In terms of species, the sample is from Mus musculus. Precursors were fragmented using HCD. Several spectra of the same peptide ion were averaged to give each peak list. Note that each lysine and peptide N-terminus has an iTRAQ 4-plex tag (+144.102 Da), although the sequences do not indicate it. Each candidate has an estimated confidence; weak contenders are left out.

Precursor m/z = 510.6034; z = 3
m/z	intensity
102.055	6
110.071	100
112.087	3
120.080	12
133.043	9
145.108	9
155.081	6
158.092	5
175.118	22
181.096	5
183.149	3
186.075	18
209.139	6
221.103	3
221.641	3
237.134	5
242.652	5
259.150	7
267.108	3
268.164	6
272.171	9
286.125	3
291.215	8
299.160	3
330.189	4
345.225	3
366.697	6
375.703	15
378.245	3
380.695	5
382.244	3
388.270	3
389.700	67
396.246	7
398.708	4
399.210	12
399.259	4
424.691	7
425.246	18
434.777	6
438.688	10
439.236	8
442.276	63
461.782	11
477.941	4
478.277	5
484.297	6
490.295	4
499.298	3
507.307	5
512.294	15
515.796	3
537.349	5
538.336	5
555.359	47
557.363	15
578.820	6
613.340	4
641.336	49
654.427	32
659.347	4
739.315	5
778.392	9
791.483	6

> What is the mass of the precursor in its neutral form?
The neutral mass is 1528.788 Da, from (m/z − 1.00728) × 3.

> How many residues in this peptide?
It has 12 residues.

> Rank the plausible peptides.
NAS[Phospho]LEHVLPGLR [very high]

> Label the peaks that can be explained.
y1 175.12 | y3 345.23 | y4 442.28 | y4^2+ 221.64 | y5 555.36 | y6 654.43 | y7 791.48 | y7^2+ 396.25 | b1 259.15 | b2 330.19 | b5 739.32 | b6^2+ 438.69 | y1-17 158.09 | y4-17 425.25 | y5-17 538.34 | b3-98 399.21 | b4-98 512.29 | b5-98 641.34 | b6-98 778.39 | b6-98^2+ 389.70 | b7-98^2+ 439.24 | precursor-98^3+ 477.94 | internal PG 155.08 | internal HV-28 209.14 | internal HV 237.13 | internal EH 267.11 | internal LPG 268.16 | imm(E) 102.06 | imm(H) 110.07 | imm(R-17) 112.09 | cleaved tag 145.11 | precursor-98^3+ 13C 478.28

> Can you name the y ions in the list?
y1, y3, y4, y5, y6 and y7.

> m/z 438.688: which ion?
m/z 438.688 is b6^2+: the first 6 residues (NASLEH), charge 2+.

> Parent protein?
Proteasome subunit beta type-10 (Psmb10, O35955), residues 20 to 31.